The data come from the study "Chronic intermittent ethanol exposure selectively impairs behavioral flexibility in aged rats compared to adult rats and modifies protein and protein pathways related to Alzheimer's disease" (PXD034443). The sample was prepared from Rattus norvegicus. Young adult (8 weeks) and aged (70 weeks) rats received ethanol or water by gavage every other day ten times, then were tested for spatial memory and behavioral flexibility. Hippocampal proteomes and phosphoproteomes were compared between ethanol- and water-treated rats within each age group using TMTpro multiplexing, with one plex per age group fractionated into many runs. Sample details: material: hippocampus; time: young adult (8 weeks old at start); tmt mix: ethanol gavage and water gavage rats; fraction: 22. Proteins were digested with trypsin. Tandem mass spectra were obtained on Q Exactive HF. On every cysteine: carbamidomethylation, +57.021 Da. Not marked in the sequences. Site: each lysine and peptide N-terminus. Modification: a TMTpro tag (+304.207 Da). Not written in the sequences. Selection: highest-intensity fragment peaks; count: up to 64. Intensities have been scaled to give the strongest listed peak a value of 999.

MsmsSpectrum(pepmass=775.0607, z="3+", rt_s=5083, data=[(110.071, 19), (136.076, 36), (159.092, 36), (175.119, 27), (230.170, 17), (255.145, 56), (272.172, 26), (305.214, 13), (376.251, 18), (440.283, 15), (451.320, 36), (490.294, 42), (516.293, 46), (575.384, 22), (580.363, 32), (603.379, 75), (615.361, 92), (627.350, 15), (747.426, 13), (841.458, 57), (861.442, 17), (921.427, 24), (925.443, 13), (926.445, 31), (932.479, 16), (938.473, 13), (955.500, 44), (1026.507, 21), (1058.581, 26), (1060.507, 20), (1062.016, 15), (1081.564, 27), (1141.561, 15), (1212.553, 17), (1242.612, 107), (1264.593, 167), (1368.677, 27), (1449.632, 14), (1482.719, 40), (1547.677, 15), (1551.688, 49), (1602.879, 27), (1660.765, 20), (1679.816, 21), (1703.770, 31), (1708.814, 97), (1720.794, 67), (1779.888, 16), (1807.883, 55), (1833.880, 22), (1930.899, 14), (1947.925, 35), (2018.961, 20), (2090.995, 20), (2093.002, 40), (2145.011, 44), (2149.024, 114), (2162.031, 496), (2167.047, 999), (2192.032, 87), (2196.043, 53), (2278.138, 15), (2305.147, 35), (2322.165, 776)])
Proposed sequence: ANIPIMDTGENPEVPFPR and a sodium ion in place of a proton (+21.982 Da), position not fixed by the fragments
ID confidence: good, 90%
Also possible: none found
Source protein: V-type proton ATPase 116 kDa subunit a 1 (Atp6v0a1, P25286)
Explained peaks:
* 175.119 = y1
* 255.145 = y2-NH3
* 272.172 = y2
* 305.214 = intact tag
* 376.251 = b1
* 490.294 = b2
* 516.293 = y4
* 575.384 = a3
* 603.379 = b3
* 615.361 = y5
* 841.458 = y7
* 938.473 = y8-NH3
* 955.500 = y8
* 1081.564 = b7
* 1141.561 = y10
* 1242.612 = y11
* 1368.677 = b10
* 1482.719 = b11
* 1703.770 = y15-NH3
* 1708.814 = b13
* 1720.794 = y15
* 1779.888 = a14
* 1807.883 = b14
* 1833.880 = y16
* 1930.899 = y17-NH3
* 1947.925 = y17